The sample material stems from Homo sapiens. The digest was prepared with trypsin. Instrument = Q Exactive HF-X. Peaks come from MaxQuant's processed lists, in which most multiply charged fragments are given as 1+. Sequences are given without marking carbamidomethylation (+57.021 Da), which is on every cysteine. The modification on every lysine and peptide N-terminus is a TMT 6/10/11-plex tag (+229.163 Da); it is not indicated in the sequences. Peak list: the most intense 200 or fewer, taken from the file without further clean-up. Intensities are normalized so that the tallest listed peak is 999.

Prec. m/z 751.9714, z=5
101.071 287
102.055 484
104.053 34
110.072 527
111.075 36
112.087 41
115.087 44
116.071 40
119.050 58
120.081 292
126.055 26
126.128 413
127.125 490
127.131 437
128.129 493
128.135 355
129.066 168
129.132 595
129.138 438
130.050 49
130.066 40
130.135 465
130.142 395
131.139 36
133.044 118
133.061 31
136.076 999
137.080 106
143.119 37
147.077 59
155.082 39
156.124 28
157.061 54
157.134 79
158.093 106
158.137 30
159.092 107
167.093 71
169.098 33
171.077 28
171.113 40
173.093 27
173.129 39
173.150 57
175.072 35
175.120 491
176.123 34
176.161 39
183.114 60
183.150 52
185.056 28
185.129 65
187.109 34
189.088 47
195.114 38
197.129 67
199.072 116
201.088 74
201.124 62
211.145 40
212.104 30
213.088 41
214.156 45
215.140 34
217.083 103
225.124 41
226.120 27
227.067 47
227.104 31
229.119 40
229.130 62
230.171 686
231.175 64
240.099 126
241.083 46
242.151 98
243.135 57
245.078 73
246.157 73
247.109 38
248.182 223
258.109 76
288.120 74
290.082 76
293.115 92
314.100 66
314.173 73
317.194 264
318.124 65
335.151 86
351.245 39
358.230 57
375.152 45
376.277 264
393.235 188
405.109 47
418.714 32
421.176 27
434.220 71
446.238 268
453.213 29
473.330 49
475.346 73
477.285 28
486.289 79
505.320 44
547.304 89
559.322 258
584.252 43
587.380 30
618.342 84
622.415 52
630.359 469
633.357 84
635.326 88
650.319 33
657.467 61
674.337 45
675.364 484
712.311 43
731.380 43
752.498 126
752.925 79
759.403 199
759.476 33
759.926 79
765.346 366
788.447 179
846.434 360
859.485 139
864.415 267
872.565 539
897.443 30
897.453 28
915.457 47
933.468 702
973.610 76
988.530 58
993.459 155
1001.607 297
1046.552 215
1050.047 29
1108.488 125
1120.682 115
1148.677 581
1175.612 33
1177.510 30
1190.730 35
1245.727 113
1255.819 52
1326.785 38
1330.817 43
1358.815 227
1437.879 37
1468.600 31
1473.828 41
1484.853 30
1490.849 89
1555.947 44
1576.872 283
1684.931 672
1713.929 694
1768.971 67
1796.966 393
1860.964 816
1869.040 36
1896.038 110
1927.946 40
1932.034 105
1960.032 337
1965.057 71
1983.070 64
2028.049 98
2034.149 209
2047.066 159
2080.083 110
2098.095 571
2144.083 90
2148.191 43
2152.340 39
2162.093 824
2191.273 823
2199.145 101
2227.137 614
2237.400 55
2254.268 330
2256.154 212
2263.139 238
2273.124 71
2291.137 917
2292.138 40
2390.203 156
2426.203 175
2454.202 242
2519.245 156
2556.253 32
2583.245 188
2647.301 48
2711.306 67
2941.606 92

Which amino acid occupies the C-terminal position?
R, that is, arginine.

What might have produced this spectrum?
AKVDEFPLCGHM(+15.99)VSDEYEQLSSEALEAAR [firm]

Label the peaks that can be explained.
* 136.076 = imm(Y)
* 933.468 = y9
* 230.171 = whole tag
* 129.132 = reporter ion
* 1148.677 = b6
* 872.565 = b4
* 110.072 = imm(H)
* 128.129 = reporter ion
* 175.120 = y1
* 127.125 = reporter ion
* 102.055 = imm(E)
* 630.359 = y6
* 130.135 = reporter ion
* 129.138 = reporter ion
* 127.131 = reporter ion
* 126.128 = reporter ion
* 130.142 = reporter ion
* 846.434 = y8
* 128.135 = reporter ion
* 1001.607 = b5
* 120.081 = imm(F)
* 101.071 = imm(Q)
* 446.238 = y4
* 317.194 = y3
* 559.322 = y5
* 1358.815 = b8
* 1046.552 = y10
* 759.403 = y7
* 133.044 = imm(C(cam))
* 1120.682 = a6
* 1245.727 = b7
* 158.093 = y1-NH3
* 137.080 = imm(Y) 13C
* 2028.049 = b14-H2O
* 2144.083 = b15-NH3
* 759.926 = b9^2+
* 973.610 = a5
* 288.120 = int SEA
* 246.157 = y2
* 314.173 = int EAL
* 2273.124 = b16-NH3
* 231.175 = whole tag 13C
* 229.130 = y2-NH3
* 915.457 = y9-H2O
* 375.152 = int SSEA
* 1330.817 = a8
* 112.087 = imm(R-NH3)
* 111.075 = imm(H) 13C
* 131.139 = reporter ion
* 104.053 = imm(M)
* 176.123 = y1 13C
* 421.176 = int YEQ

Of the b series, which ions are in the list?
b4, b5, b6, b7, b8 and b9.